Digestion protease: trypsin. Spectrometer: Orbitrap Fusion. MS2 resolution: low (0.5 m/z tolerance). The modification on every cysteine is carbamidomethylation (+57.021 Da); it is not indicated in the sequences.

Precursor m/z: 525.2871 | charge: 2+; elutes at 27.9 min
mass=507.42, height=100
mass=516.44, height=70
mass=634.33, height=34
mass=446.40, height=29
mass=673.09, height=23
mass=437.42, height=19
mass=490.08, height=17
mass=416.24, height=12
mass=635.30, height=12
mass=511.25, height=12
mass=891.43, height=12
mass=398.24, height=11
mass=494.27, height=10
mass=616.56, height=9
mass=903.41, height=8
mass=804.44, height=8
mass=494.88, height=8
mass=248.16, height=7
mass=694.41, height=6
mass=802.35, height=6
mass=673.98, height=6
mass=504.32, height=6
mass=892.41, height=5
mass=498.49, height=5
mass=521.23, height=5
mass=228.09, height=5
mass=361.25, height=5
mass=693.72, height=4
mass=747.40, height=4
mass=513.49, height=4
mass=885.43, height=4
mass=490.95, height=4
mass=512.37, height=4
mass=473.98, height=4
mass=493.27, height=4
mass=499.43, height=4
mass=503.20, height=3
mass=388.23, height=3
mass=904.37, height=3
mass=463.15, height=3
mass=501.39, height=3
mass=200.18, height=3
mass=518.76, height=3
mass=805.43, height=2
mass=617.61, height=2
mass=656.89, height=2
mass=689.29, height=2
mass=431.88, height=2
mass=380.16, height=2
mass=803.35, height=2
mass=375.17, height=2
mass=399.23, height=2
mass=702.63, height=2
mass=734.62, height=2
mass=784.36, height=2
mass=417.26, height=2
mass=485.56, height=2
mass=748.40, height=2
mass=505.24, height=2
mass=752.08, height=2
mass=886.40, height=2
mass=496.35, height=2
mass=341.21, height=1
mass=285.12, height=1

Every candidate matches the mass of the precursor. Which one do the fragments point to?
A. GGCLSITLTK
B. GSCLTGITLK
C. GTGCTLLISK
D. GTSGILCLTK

The answer is GTSGILCLTK, option D.

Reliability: confident
Peak assignments: precursor-H2O(2+) = 516.44; y5 = 634.33; y8(2+) = 446.40; y8-H2O(2+) = 437.42; b5 = 416.24; y5 M+1 = 635.30; b6-H2O = 511.25; y8 = 891.43; b5-H2O = 398.24; b9 = 903.41; y7 = 804.44; y2 = 248.16; b8 = 802.35; y8 M+1 = 892.41; y4 = 521.23; b3-H2O = 228.09; y3 = 361.25; y6 = 747.40; b9-H2O = 885.43; b6-H2O M+1 = 512.37; y4-H2O = 503.20; a5 = 388.23; b9 M+1 = 904.37; y7 M+1 = 805.43; b7 = 689.29; b8 M+1 = 803.35; b5-H2O M+1 = 399.23; b8-H2O = 784.36; b5 M+1 = 417.26; y6 M+1 = 748.40; b4-H2O = 285.12